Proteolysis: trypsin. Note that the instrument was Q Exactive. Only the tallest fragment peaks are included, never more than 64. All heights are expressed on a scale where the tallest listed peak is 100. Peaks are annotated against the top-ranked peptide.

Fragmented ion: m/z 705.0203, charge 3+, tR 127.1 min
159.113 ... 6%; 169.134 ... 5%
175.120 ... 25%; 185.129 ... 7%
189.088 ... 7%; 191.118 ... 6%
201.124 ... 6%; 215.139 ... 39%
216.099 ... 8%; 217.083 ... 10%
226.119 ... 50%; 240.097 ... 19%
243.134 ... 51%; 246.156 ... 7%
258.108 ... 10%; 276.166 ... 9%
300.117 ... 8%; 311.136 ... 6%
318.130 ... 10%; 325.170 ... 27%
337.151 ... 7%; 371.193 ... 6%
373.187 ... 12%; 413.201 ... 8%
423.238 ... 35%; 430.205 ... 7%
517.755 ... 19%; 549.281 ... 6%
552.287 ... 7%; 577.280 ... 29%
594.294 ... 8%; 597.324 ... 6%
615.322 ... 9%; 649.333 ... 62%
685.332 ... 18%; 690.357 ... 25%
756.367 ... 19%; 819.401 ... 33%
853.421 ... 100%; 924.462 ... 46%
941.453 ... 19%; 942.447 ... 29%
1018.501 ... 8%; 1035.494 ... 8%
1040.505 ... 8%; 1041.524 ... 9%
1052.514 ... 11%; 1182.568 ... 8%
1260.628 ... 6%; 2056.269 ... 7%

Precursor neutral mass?
2112.039 Da. Working: subtract the proton mass 1.00728 from the m/z, then multiply by 3.

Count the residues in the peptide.
It contains 18 residues.

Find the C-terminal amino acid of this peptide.
R, arginine.

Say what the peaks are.
175.120: y1 | 215.139: a2 | 226.119: int(PQ) | 240.097: int(EQ-H2O) | 243.134: b2 | 258.108: int(EQ) | 276.166: y2 | 325.170: y5^2 | 371.193: int(LEQ) | 373.187: int(PQF) | 423.238: y3 | 517.755: y9-H2O^2 | 552.287: y4 | 577.280: int(PQFGF) | 615.322: b5 | 649.333: y5 | 819.401: b7 | 853.421: y7 | 924.462: y8 | 1035.494: y9-NH3 | 1052.514: y9 | 1260.628: b11

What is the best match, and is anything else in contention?
#1 LEPQFGFLEQAFGPEFTR [confident, 99%]
Probably co-isolated: SETLLALSQQVNAAFDFTR (3+), giving 217.083: b2 | 318.130: b3 | 685.332: y5 | 756.367: y6 | 941.453: y8